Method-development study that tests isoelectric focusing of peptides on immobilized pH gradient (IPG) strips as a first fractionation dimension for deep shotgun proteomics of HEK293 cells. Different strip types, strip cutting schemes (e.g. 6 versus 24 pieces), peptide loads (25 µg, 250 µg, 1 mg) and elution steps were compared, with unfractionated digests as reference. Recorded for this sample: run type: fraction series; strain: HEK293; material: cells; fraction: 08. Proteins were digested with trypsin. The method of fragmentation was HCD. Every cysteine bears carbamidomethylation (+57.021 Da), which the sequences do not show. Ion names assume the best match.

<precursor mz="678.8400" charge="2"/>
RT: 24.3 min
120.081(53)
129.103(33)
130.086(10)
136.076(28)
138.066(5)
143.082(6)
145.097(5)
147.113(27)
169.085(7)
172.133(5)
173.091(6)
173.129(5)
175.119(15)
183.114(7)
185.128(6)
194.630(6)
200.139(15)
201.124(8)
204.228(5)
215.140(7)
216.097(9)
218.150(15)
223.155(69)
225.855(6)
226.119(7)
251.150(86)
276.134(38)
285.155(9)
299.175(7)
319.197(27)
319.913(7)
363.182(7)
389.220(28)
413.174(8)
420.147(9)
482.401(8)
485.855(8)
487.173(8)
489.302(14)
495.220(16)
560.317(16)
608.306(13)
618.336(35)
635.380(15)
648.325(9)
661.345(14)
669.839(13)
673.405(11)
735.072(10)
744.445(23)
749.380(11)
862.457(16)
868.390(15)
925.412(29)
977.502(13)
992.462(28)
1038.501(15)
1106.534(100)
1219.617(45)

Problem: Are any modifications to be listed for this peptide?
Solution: Yes. Modification entry: deamidation on Q3.

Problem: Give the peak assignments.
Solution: {"y1": 147.113, "y2": 218.150, "y3": 319.197, "y5": 489.302, "y6": 618.336, "y7": 749.380, "y8": 862.457, "y9": 977.502, "y10": 1106.534, "y11": 1219.617, "b2": 251.150, "b4": 495.220, "b5": 608.306, "b7": 868.390, "b8": 925.412, "b9": 1038.501, "y1-H2O": 129.103, "y1-NH3": 130.086, "y2-H2O": 200.139, "y2-NH3": 201.124, "a2": 223.155, "parent-H2O^2+": 669.839, "int. TA-CO": 145.097, "int. TA": 173.091, "int. LT": 215.140}

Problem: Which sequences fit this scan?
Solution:
- HLQ(+0.98)DLMEGLTAK: high, 90%

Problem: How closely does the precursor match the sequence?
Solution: Since the calculated m/z is 678.8450, the error works out to -7.4 ppm.